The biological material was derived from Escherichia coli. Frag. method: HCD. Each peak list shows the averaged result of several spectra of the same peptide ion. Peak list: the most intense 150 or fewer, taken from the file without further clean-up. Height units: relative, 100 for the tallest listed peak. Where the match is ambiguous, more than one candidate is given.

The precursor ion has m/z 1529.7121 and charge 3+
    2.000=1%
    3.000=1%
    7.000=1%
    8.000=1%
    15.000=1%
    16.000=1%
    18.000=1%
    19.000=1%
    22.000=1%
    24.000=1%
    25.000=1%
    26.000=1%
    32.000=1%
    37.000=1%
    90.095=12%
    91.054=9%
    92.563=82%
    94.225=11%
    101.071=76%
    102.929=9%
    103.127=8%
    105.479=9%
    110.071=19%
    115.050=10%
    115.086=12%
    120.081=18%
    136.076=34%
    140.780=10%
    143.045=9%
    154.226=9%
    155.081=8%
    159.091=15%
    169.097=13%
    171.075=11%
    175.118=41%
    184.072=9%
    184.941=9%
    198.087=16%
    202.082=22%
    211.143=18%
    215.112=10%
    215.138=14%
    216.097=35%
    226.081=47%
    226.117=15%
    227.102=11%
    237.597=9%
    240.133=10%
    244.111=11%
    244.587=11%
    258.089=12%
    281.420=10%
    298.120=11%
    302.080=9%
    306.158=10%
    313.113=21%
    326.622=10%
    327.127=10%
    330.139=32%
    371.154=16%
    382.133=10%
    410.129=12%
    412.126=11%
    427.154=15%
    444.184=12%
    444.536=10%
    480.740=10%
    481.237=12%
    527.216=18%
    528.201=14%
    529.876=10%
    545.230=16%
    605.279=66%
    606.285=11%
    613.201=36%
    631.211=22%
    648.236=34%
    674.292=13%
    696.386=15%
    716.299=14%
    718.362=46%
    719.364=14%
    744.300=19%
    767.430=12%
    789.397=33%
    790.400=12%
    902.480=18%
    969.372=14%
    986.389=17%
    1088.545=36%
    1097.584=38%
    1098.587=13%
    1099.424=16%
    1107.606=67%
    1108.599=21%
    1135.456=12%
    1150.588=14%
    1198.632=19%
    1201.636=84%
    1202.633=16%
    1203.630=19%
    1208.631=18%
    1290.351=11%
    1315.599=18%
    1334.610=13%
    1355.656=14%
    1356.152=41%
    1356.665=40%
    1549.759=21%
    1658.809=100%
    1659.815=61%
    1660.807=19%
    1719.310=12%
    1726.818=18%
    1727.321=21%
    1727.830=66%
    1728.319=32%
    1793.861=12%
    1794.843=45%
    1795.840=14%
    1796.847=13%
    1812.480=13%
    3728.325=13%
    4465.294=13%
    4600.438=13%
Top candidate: SNQNTCIN(deam)QMPC(cam)VSLGEPVERGDVLADGPSTDLGELALGQNMR 0.90
Mods: deamidation on N8 and carbamidomethylation on C12; Molecular formula: C187H308N56O70S4; Monoisotopic mass: 4586.1146 Da; Intensity explained: 50%; Source protein: DNA-directed RNA polymerase subunit beta (rpoB, P0A8V2); Organism: Escherichia coli; Stretches of unproven order: S1-N2, I7-M10, P11-E17, P18-V24, L25-D27, G28-D32, G34-E35, G39-N41
Fragment ions:
- 1658.81: y16
- 1201.64: y11
- 101.07: immonium Q
- 605.28: y5
- 1727.83: y33(2+) 2nd isotope
- 1659.82: y16 isotope
- 718.36: y6
- 1356.15: y26(2+) isotope
- 175.12: y1
- 1356.67: y26(2+) 2nd isotope
- 1088.55: y10
- 648.24: b6
- 789.40: y7
- 1728.32: y33(2+) 3rd isotope
- 330.14: b3
- 202.08: b2
- 631.21: b6-NH3
- 313.11: b3-NH3
- 1727.32: y33(2+) isotope
- 744.30: b7-NH3
- 1660.81: y16 2nd isotope
- 1203.63: y11 2nd isotope
- 1726.82: y33(2+)
- 902.48: y8
- 527.22: b5-H2O
- 1315.60: b24(2+)
- 986.39: b9-H2O
- 545.23: b5
- 1202.63: y11 isotope
- 427.15: b4-NH3
- 528.20: b5-NH3
- 719.36: y6 isotope
- 1355.66: y26(2+)
- 790.40: y7 isotope
- 1135.46: b10
- 444.18: b4
- 606.29: y5 isotope
- 306.16: y2
- 184.07: b2-H2O